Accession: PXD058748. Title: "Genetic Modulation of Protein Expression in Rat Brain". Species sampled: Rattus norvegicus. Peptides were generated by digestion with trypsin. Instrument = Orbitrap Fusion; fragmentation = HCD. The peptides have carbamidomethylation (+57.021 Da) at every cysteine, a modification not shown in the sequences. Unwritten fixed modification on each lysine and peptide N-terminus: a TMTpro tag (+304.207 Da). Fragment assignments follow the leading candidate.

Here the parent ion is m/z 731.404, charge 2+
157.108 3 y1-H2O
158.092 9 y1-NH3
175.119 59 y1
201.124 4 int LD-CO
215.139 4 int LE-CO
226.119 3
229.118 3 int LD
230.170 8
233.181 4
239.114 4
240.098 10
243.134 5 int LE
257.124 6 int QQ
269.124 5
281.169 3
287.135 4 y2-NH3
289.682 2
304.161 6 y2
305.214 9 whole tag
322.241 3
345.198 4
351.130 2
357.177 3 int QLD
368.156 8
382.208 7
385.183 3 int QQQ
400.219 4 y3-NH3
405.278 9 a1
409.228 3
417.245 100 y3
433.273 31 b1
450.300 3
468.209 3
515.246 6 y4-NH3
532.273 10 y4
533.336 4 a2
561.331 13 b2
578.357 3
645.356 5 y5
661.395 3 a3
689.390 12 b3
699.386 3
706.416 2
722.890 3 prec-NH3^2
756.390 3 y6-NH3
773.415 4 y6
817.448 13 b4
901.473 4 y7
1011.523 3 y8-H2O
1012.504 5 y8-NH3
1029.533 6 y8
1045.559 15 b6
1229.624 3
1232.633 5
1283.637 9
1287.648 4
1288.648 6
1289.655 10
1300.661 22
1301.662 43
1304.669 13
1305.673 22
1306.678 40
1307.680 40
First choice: QQQQLDLER
Posterior probability: 99%
PTMs: only the fixed ones
Molecular formula: C55[13C]7H105N17[15N]2O21
Calculated monoisotopic mass: 1460.7908 Da
Protein: Protein piccolo (Pclo, Q9JKS6)
Position in protein: 3155-3163
Protein's organism: Rattus norvegicus
Observed mass: 1460.793 Da
Order not shown by the fragments: none